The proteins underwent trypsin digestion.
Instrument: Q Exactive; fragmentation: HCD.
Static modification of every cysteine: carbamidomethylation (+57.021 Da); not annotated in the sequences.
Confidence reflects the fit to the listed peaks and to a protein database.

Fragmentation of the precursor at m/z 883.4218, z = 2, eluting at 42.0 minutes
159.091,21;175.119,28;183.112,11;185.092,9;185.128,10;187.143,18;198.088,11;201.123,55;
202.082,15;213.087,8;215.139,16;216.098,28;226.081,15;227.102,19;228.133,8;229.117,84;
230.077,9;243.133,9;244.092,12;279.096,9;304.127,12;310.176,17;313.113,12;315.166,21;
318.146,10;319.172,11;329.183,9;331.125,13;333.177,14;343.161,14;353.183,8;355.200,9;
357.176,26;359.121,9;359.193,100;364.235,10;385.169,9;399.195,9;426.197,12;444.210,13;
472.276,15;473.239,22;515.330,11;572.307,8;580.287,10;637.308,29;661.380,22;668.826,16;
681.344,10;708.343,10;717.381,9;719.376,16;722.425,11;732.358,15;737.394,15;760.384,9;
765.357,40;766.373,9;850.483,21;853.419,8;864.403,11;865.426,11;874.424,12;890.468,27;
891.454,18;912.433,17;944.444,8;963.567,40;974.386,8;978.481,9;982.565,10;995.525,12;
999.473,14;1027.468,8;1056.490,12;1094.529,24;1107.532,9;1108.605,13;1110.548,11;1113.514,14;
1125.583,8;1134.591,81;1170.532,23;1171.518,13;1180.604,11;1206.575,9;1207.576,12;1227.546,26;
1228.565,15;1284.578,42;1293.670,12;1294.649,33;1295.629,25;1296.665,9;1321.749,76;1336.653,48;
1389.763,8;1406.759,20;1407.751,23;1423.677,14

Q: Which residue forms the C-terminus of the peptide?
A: Lysine, written K.

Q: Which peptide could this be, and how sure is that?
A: VENSPEDYIFVYYK
Estimated confidence: high, 99%

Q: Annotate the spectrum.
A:
y2: 310.18
y3: 473.24
y4: 572.31
y5: 719.38
y7: 995.53
y8: 1110.55
y10: 1336.65
y10++: 668.83
y11: 1423.68
b2: 229.12
b3: 343.16
a2: 201.12
a3: 315.17

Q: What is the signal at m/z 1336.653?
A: m/z 1336.653 is identified as y10, representing the last 10 residues (PEDYIFVYYK), charge 1+.

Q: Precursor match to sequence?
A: With a calculated m/z of 883.4196, the error comes to +2.5 ppm.

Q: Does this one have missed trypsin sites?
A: None.